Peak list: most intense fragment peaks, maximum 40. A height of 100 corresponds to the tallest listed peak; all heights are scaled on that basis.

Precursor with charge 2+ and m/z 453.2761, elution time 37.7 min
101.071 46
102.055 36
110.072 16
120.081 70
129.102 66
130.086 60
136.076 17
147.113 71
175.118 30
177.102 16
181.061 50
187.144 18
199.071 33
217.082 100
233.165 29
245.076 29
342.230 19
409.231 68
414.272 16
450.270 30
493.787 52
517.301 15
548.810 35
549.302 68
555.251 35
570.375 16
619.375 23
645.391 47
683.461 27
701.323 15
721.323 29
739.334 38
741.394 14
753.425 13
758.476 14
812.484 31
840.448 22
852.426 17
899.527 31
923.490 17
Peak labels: y1 +K = 147.11, y4 +EQI = 517.30, y5 +K = 645.39, y6 +L = 758.48, y1-H2O = 129.10, y1-NH3 = 130.09, a2 = 233.17, immonium Q = 101.07, immonium E = 102.06, immonium F = 120.08
Putative peptide: FLKEQIK
Confidence: 98%
PTMs: none
Molecular formula: C43H72N10O11
Precursor error: -0.6 ppm
Cleavages seen: 4 of 6
Organism: Mus musculus
Neutral mass: 904.538 Da

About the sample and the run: Organism of origin: Mus musculus. Proteolysis was carried out with trypsin. Instrument used: Orbitrap Exploris 480. Fragmentation used: HCD.